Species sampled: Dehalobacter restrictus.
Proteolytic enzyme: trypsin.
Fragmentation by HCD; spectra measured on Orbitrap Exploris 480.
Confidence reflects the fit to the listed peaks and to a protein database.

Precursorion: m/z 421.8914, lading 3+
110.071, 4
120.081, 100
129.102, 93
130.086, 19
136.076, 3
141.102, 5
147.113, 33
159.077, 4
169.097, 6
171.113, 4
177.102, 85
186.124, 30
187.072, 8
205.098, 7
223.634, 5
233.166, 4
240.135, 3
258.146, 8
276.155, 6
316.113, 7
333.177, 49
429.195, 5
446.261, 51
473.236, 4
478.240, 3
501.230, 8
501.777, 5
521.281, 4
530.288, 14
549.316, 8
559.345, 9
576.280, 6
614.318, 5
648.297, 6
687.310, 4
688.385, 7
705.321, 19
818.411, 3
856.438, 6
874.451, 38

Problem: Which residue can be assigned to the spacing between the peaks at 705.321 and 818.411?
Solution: The observed gap, 113.090, agrees with the residue mass of leucine or isoleucine (L/I), 113.084.

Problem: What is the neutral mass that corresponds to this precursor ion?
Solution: Neutral mass: 1262.652 Da; formula: (m/z − 1.00728) × 3.

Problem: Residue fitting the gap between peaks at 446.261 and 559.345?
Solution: The separation is 113.084, consistent with leucine or isoleucine (L/I) at residue mass 113.084.

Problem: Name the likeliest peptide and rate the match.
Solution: GFGKGEEILGEK (prob. 99%)

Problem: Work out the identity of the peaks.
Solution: y1 +K = 147.113, y2 +E = 276.155, y3 +G = 333.177, y4 +L = 446.261, y4 2+ = 223.634, y5 +I = 559.345, y6 +E = 688.385, y8 +GE = 874.451, y9 2+ +K = 501.777, y10 2+ +G = 530.288, b2 +GF = 205.098, b6 = 576.280, b7 +E = 705.321, b8 +I = 818.411, y1-H2O = 129.102, y1-NH3 = 130.086, y2-H2O = 258.146, y8-H2O = 856.438, y10-H2O 2+ = 521.281, b7-H2O = 687.310, a2 = 177.102, internal GE-CO = 159.077, internal LG = 171.113, internal GK = 186.124, internal GE = 187.072, internal GEE = 316.113, internal GEEI = 429.195, F immonium = 120.081

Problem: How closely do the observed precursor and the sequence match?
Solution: m/z calculated: 421.8908. Resulting error: +1.3 ppm.

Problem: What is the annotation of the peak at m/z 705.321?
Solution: At m/z 705.321 the ion is b7, which denotes the first 7 residues (GFGKGEE), charge 1+.